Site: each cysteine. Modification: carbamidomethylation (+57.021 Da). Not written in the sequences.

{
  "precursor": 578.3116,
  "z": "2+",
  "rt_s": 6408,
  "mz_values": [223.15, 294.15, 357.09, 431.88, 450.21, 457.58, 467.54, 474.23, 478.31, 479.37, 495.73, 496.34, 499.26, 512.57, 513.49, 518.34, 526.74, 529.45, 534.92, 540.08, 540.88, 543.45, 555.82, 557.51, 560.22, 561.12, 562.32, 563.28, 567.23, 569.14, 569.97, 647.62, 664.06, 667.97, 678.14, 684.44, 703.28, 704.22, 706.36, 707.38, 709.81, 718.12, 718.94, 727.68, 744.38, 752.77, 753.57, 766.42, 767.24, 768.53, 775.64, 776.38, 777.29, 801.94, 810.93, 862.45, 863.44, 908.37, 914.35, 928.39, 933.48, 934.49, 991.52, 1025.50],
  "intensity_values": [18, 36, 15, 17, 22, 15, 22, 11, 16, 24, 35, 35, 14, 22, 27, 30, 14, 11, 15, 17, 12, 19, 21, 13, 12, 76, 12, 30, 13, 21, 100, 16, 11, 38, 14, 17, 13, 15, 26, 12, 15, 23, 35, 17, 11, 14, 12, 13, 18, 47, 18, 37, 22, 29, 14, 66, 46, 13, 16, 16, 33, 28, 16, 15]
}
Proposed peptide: NHLIDIGVAGF (secure)
Mods: none | Calculated mass: 1154.6084 Da | Bond coverage: 6 of 10 | Cleavage: one end was not made by the enzyme | Order taken from the database: N1-I4, G7-V8
Annotated peaks: 862.45 is b8, 863.44 is b8 M+1, 294.15 is y3, 495.73 is b10^2, 933.48 is b9, 563.28 is y6, 706.36 is b6, 450.21 is y5, 569.14 is parent-H2O^2, 223.15 is y2, 478.31 is b4, 707.38 is b6 M+1

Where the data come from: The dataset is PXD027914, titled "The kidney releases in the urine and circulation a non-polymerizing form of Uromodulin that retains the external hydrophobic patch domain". The sample comes from Homo sapiens. Experimental condition: method: Orbitrap Fusion Lumos, chymotrypsin digest, CID. Protease for the digest: chymotrypsin. Acquired with CID fragmentation. Fragments were measured at unit resolution, so match them within 0.5 m/z.